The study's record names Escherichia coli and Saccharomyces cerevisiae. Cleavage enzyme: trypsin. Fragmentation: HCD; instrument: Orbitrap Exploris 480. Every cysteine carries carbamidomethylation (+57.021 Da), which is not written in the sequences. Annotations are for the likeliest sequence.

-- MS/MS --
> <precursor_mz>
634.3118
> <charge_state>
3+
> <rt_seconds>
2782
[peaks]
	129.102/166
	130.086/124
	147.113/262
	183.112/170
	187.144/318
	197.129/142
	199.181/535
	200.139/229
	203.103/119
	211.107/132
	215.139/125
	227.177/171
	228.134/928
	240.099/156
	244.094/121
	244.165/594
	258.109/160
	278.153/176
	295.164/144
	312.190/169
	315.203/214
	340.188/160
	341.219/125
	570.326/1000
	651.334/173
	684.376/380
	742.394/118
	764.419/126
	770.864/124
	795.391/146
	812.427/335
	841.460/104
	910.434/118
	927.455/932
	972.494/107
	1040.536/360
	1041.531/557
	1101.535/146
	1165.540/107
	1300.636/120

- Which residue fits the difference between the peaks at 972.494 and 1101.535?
  The gap amounts to 129.041; the matching residue is glutamate (E) at residue mass 129.043.

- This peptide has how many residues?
  It has 16 residues.

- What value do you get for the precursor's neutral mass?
  1899.914 Da = 3 × (m/z − 1.00728).

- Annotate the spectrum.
  187.144 = a2, 147.113 = y1, 278.153 = y2, 129.102 = y1-H2O, 1101.535 = y9, 197.129 = b2-H2O, 215.139 = b2, 130.086 = y1-NH3, 770.864 = y13-NH3++, 1300.636 = y11, 742.394 = y6, 972.494 = y8, 841.460 = y7

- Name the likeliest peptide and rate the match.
  ITEQEAQEMVDHLVMK [confident]

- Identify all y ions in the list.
  y1, y2, y6, y7, y8, y9 and y11.

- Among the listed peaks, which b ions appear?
  b2.